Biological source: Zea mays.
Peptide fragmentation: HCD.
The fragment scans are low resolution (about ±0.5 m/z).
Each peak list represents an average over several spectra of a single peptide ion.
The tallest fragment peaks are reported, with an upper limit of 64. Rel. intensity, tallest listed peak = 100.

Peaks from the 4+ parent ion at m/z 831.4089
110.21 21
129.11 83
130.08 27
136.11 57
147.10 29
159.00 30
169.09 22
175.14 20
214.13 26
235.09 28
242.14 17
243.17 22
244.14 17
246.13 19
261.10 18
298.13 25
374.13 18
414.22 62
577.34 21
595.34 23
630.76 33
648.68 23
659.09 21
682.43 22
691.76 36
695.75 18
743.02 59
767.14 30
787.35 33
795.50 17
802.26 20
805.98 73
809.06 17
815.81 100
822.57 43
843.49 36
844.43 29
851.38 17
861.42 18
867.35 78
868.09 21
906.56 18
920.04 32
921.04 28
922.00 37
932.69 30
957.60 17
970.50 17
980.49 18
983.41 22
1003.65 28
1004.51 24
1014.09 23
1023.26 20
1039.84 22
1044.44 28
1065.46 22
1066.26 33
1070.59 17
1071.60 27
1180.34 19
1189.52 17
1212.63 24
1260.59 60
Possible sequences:
* KWNVC(+57.02)VIGSHDLYEHPHINDLAYM(+15.99)PAVK (almost certain)
Chemical formula: C150H224N40O42S2
Monoisotopic mass: 3321.6063 Da
Backbone bonds with an ion: 16 of 27
Taxon: Zea mays
Marked peaks:
110.21 21 imm H
129.11 83 y1-H2O
130.08 27 n/a
136.11 57 imm Y
147.10 29 y1
159.00 30 imm W
169.09 22 n/a
175.14 20 n/a
214.13 26 n/a
235.09 28 n/a
242.14 17 n/a
243.17 22 n/a
244.14 17 n/a
246.13 19 y2
261.10 18 n/a
298.13 25 b2-NH3
374.13 18 n/a
414.22 62 y4
577.34 21 n/a
595.34 23 n/a
630.76 33 n/a
648.68 23 b11^2
659.09 21 n/a
682.43 22 n/a
691.76 36 b17^3
695.75 18 n/a
743.02 59 y13^2
767.14 30 n/a
787.35 33 b6
795.50 17 y7
802.26 20 n/a
805.98 73 b20^3
809.06 17 n/a
815.81 100 n/a
822.57 43 n/a
843.49 36 b21^3
844.43 29 n/a
851.38 17 b14^2
861.42 18 n/a
867.35 78 b22^3
868.09 21 n/a
906.56 18 n/a
920.04 32 b15^2
921.04 28 n/a
922.00 37 n/a
932.69 30 y24^3
957.60 17 y16^2 or b8
970.50 17 n/a
980.49 18 n/a
983.41 22 n/a
1003.65 28 y26^3
1004.51 24 n/a
1014.09 23 y17^2
1023.26 20 y9
1039.84 22 n/a
1044.44 28 b9
1065.46 22 n/a
1066.26 33 n/a
1070.59 17 n/a
1071.60 27 y18^2
1180.34 19 n/a
1189.52 17 n/a
1212.63 24 n/a
1260.59 60 n/a